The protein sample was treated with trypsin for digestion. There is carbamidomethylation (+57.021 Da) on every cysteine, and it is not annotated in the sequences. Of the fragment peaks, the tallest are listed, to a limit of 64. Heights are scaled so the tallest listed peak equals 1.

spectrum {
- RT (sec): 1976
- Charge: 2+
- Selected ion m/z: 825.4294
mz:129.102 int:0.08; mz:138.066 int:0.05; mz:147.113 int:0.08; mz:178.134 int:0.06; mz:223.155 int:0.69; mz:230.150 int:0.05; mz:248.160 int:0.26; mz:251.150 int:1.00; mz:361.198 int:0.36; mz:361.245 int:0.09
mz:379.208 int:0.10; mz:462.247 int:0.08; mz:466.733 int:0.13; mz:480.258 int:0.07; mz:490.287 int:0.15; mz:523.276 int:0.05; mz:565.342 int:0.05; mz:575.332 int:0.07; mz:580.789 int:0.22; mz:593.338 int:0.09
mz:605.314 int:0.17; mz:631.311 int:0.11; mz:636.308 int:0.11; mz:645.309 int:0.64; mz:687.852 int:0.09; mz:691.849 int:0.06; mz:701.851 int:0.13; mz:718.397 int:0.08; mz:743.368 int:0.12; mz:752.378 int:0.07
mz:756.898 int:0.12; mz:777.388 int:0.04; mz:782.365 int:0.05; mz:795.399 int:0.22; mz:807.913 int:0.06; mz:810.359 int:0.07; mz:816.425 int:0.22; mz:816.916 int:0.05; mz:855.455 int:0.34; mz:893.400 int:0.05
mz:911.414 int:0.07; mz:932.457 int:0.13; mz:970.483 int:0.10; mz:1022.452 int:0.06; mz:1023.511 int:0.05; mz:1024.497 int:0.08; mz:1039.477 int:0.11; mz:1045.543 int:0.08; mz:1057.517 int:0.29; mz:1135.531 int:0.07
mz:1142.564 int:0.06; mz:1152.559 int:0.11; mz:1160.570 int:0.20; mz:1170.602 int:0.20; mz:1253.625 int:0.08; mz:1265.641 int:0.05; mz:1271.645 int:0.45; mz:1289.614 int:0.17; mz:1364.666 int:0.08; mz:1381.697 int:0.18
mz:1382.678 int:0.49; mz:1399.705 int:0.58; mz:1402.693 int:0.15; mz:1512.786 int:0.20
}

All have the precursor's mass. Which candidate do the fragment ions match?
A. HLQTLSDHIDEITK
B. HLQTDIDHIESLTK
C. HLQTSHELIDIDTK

The answer is A, HLQTLSDHIDEITK. Matched b and y fragment ions: 30 for A, 16 for B and 13 for C.

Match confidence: near certain
Explained peaks:
147.113 → y1
248.160 → y2
361.245 → y3
490.287 → y4
605.314 → y5
718.397 → y6
855.455 → y7
970.483 → y8
1057.517 → y9
1170.602 → y10
1271.645 → y11
1399.705 → y12
1512.786 → y13
756.898 → y13^2+
251.150 → b2
379.208 → b3
480.258 → b4
593.338 → b5
795.399 → b7
932.457 → b8
466.733 → b8^2+
1045.543 → b9
523.276 → b9^2+
1160.570 → b10
580.789 → b10^2+
1289.614 → b11
645.309 → b11^2+
1402.693 → b12
701.851 → b12^2+
752.378 → b13^2+
129.102 → y1-H2O
230.150 → y2-H2O
1253.625 → y11-H2O
1381.697 → y12-H2O
1382.678 → y12-NH3
691.849 → y12-NH3^2+
361.198 → b3-H2O
462.247 → b4-H2O
575.332 → b5-H2O
777.388 → b7-H2O
1142.564 → b10-H2O
636.308 → b11-H2O^2+
743.368 → b13-H2O^2+
223.155 → a2
565.342 → a5
816.425 → parent-H2O^2+
816.916 → parent-NH3^2+